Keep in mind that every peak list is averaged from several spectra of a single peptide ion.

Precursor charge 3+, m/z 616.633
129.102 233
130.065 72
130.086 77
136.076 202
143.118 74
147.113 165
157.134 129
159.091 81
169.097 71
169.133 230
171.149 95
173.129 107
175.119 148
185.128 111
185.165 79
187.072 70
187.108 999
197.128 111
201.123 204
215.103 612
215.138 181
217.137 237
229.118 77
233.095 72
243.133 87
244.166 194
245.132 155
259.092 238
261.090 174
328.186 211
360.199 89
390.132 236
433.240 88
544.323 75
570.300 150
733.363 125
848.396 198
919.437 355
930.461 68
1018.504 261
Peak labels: 187.11 is a2 | 215.10 is b2 | 1018.50 is y9 | 259.09 is internal-EE | 217.14 is internal-LM-CO | 390.13 is internal-MEE | 129.10 is y1-H2O | 328.19 is b3 | 136.08 is imm Y | 848.40 is y7 | 215.14 is internal-EI-CO | 261.09 is internal-ME | 147.11 is y1 | 245.13 is internal-LM | 570.30 is y5 | 733.36 is y6 | 433.24 is y4 | 243.13 is internal-EI | 130.09 is y1-NH3 | 233.10 is internal-ME-CO | 187.07 is internal-AN[+0.9840]
Proposed sequence: DVLMEEIVAN[+0.9840]YHANTK
Match probability: 99%
PTMs: deamidation on N10
Calculated mass: 1846.8771 Da
Intensity explained: 67%
Cleavages seen: 8 of 15
Order not shown by the fragments: D1-V2, M4-I7, V8-A9, A13-T15

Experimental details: Taxon: Escherichia coli. The peptide ions were fragmented by HCD.